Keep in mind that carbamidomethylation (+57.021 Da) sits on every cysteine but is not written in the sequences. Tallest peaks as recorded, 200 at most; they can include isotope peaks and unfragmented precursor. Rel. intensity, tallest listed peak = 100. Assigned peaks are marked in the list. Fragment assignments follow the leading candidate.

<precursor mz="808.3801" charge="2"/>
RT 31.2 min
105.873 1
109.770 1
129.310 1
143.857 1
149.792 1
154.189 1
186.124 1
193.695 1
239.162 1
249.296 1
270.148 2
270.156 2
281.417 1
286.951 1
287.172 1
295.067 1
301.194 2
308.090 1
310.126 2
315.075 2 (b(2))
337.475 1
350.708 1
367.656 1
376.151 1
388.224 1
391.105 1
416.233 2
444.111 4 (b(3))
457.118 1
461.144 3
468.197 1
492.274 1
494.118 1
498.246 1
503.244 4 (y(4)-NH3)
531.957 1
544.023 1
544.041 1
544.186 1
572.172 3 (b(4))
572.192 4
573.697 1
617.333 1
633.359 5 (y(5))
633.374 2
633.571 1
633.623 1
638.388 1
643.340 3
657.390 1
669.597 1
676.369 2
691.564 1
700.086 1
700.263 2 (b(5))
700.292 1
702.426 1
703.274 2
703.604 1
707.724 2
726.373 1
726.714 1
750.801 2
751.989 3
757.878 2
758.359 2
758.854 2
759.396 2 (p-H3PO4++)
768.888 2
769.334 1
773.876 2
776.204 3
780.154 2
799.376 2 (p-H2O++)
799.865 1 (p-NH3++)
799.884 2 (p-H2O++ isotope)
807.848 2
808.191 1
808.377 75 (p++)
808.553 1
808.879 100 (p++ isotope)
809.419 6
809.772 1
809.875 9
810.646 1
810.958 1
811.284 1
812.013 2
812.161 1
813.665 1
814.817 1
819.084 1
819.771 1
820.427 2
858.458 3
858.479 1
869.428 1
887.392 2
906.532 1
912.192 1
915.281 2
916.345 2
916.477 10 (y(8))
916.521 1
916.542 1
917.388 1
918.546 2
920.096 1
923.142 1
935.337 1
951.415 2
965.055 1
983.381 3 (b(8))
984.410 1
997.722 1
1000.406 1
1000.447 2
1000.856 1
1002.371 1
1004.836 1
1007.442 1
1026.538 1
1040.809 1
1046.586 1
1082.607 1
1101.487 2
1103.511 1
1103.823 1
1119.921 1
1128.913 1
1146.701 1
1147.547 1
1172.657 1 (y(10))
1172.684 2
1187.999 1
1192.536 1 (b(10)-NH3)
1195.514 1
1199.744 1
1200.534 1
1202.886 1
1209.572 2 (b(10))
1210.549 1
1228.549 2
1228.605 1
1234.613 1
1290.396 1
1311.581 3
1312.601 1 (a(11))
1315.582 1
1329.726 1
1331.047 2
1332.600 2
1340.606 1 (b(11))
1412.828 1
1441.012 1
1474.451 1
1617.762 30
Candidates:
* AY[+79.9663]EQKPADLLMEK, probability 99%
Mods: phosphorylation on Y2; Error: +5.7 ppm; Bonds covered: 7 of 12; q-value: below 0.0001; Taxon: Homo sapiens; Measured neutral mass: 1614.746 Da

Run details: The sample was obtained from Homo sapiens. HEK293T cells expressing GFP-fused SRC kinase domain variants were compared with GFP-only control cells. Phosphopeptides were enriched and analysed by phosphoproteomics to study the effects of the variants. Experimental condition: strain: HEK293T; material: cell lysate; extract: TiO2 phosphopeptide enrichment. The digestion used trypsin.